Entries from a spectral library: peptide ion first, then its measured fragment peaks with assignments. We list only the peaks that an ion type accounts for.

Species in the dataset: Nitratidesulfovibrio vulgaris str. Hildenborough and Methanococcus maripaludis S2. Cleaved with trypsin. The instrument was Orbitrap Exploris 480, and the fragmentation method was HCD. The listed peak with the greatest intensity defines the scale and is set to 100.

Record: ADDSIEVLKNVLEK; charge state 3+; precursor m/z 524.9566
129.103 40 y(1)-H2O+
130.087 13 y(1)-NH3+
147.113 29 y(1)+
159.077 57 a(2)+
173.129 14 internal SI-CO
187.072 59 b(2)+
201.123 12 internal SI
203.067 8 internal DS
231.062 11 internal DD
243.135 10 internal IE
258.146 17 y(2)-H2O+
276.156 20 y(2)+
298.141 17 internal DSI-H2O
300.084 10 internal DDS-H2O
302.100 8 b(3)+
312.156 14 internal SIE-H2O
316.152 8 internal DSI
318.094 17 internal DDS
330.166 9 internal SIE
389.240 13 y(3)+
445.194 18 internal DSIE
455.296 7 internal VLKN
471.805 13 y(8)++
488.306 7 y(4)+
527.319 12 y(9)-H2O++
536.326 37 y(9)++
584.344 8 y(5)-H2O+
592.868 32 y(10)++
602.355 24 y(5)+
636.385 48 y(11)++
684.893 8 y(12)-H2O++
693.897 100 y(12)++
730.452 40 y(6)+
742.404 19 y(13)-H2O++
751.411 77 y(13)++
843.533 53 y(7)+
942.598 42 y(8)+
1053.636 6 y(9)-H2O+
1071.643 53 y(9)+
Conf.: almost certain

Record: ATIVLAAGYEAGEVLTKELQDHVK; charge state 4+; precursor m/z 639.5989
102.055 17 imm E
110.072 9 imm H
129.103 11 y(1)-H2O+
136.076 96 imm Y
143.082 10 internal AA
145.098 26 a(2)+
173.092 29 b(2)+
185.165 43 internal IV-CO
193.098 26 internal GY-CO
213.161 42 internal IV
221.093 16 internal GY
229.120 9 internal EV
268.166 52 b(3)-H2O+
284.198 14 internal VLA
286.141 17 internal GEV
286.179 13 b(3)+
293.114 9 internal YE
383.242 18 y(3)+
385.246 21 b(4)+
480.322 10 b(5)-H2O+
549.302 13 y(9)++
551.359 11 b(6)-H2O+
569.368 9 b(6)+
605.848 25 y(10)++
626.327 12 y(5)+
655.385 19 y(11)++
719.901 12 y(12)++
739.408 17 y(6)+
748.413 91 y(13)++
783.932 100 y(14)++
839.447 21 y(15)-H2O++
848.456 81 y(15)++
868.448 20 y(7)+
929.988 23 y(16)++
949.491 12 y(17)-H2O++
958.497 60 y(17)++
985.501 9 y(18)-NH3++
994.016 55 y(18)++
996.557 16 y(8)+
1029.532 50 y(19)++
1086.081 15 y(20)++
1097.598 27 y(9)+
1210.690 14 y(10)+
Conf.: almost certain

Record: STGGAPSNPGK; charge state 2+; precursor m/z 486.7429
129.103 11 y(1)-H2O+
130.087 3 y(1)-NH3+
141.067 3 internal TG-H2O
147.113 6 y(1)+
159.077 4 internal TG
161.092 39 a(2)+
171.077 11 b(2)-H2O+
186.088 4 internal GGA
189.087 29 b(2)+
198.087 2 internal TGG-H2O
204.134 4 y(2)+
216.100 6 internal TGG
228.099 10 b(3)-H2O+
281.126 3 internal PSN-H2O
287.136 4 internal TGGA
299.137 7 internal PSN
300.164 14 y(6)++
301.188 36 y(3)+
303.131 5 b(4)+
346.174 5 a(5)+
356.157 9 b(5)-H2O+
374.171 4 b(5)+
398.208 3 y(4)-NH3+
415.234 7 y(4)+
471.225 3 b(6)+
477.736 9 precursor-H2O++
502.264 6 y(5)+
581.301 3 y(6)-H2O+
582.290 6 y(6)-NH3+
599.317 100 y(6)+
670.356 9 y(7)+
727.375 18 y(8)+
767.372 3 y(9)-NH3+
784.398 89 y(9)+
Conf.: almost certain

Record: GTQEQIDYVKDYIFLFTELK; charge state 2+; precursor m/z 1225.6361
101.071 41 imm Q
120.081 27 imm F
129.103 49 y(1)-H2O+
136.076 21 imm Y
147.113 25 y(1)+
258.111 30 internal QE
260.197 68 y(2)+
269.126 35 b(3)-H2O+
287.136 29 b(3)+
386.166 22 internal QEQ
389.240 25 y(3)+
416.180 57 b(4)+
490.287 69 y(4)+
526.231 21 b(5)-H2O+
544.237 51 b(5)+
637.357 78 y(5)+
639.306 30 b(11)++
640.301 27 b(6)-NH3+
657.324 51 b(6)+
750.433 31 y(6)+
897.503 48 y(7)+
935.423 34 b(8)+
1034.480 27 b(9)+
1082.567 20 y(17)++
1173.635 20 y(9)+
1217.131 59 precursor-NH3++
1217.634 100 precursor-NH3++ 13C
1288.708 23 y(10)+
1398.748 19 y(11)-H2O+
1416.771 48 y(11)+
1678.903 25 y(13)+
1795.917 29 b(15)-H2O+
Conf.: highly likely